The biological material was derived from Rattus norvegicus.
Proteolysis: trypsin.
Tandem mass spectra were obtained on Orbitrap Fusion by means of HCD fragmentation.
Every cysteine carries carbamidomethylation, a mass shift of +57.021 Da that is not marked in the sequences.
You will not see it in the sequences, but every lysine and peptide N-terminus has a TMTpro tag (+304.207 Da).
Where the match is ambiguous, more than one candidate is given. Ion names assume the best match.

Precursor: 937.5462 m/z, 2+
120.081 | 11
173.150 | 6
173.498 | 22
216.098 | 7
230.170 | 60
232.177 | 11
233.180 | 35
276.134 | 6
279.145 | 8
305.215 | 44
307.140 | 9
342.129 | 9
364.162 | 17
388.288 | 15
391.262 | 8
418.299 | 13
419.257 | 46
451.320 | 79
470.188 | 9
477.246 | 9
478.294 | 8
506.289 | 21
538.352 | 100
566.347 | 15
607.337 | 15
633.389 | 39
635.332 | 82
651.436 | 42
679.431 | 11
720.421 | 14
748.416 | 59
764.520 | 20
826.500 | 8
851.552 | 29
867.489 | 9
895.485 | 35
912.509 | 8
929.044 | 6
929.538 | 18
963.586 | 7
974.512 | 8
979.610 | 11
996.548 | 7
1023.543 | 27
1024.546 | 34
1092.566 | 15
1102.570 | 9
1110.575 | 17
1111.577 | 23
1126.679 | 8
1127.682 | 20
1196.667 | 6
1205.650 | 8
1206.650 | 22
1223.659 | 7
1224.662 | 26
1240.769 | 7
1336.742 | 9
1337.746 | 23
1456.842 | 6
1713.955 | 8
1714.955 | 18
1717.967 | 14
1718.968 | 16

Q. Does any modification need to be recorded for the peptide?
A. The answer is no.

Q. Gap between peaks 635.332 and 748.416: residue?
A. The spacing comes out at 113.084. That corresponds to leucine or isoleucine (L/I), residue mass 113.084.

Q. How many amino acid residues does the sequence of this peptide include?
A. A total of 11 residues.

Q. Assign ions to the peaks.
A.
451.32,y1
538.35,y2
651.44,y3
764.52,y4
851.55,y5
979.61,y6
1126.68,y7
419.26,b1
506.29,b2
635.33,b3
748.42,b4
895.49,b5
1023.54,b6
1110.58,b7
1223.66,b8
1336.74,b9
1092.57,b7-H2O
1205.65,b8-H2O
391.26,a1
478.29,a2
607.34,a3
720.42,a4
867.49,a5
216.10,int QS
276.13,int FQ
120.08,immonium F
305.22,whole tag
1024.55,b6 iso1
1111.58,b7 iso1

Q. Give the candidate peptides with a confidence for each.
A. NSELFQSLISK
Match confidence: 99%

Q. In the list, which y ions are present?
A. y1, y2, y3, y4, y5, y6 and y7.